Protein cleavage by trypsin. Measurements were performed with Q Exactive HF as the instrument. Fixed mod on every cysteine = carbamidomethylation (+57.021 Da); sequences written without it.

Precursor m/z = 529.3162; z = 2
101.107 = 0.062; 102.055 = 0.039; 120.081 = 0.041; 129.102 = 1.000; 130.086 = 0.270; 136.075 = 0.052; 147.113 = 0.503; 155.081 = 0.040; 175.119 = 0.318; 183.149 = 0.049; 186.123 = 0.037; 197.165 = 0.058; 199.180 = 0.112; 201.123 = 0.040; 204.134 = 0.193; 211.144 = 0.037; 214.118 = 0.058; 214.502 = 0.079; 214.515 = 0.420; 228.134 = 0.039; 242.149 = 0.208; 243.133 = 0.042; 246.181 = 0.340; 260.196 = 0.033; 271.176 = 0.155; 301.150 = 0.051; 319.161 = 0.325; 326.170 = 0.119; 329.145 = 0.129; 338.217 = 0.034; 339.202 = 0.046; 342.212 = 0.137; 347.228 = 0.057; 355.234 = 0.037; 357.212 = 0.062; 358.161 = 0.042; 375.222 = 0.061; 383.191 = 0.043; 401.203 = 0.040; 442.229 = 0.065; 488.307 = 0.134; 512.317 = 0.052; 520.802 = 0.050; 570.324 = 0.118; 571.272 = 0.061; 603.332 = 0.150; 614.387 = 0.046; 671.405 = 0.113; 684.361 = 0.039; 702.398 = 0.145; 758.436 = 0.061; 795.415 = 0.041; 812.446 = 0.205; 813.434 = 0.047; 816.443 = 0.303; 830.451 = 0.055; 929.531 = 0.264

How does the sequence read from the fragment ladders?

For precursor m/z 529.3162 and charge 2+: neutral mass 1056.618 Da.

y ladder as read from the C-terminus, with water plus a proton (19.018) as the base:
y1 147.113: +128.095 = K
y2 246.181: +99.068 = V
y3 375.222: +129.041 = E
y4 488.307: +113.085 = L/I
y5 603.332: +115.025 = D
y6 702.398: +99.066 = V
y7 816.443: +114.045 = N
y8 929.531: +113.088 = L/I
Step from the last y ion to MH+: 128.09 = K

b ladder (N-terminus first), start = proton (1.007):
b ion 570.324: +569.317 = unidentified residues
b ion 812.446: +242.122 = a gap that could be E + L/I, or K + N
Mass difference, last b ion to MH+ minus H2O: 227.17 = a gap that could be K + V

KLNVDIEVK matches; calculated mass 1056.618 Da. The masses do not tell L from I, so that choice is not read from the ladders.

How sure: 99%
Identified fragments: y1 = 147.113 | y2 = 246.181 | y3 = 375.222 | y4 = 488.307 | y5 = 603.332 | y6 = 702.398 | y7 = 816.443 | y8 = 929.531 | b5 = 570.324 | b7 = 812.446 | y1-H2O = 129.102 | y1-NH3 = 130.086 | y3-H2O = 357.212 | b3-H2O = 338.217 | b3-NH3 = 339.202 | b7-NH3 = 795.415 | a1 = 101.107 | p-NH3²⁺ = 520.802 | NVD internal = 329.145 | DIE internal = 358.161 | LNVD internal = 442.229 | immonium E = 102.055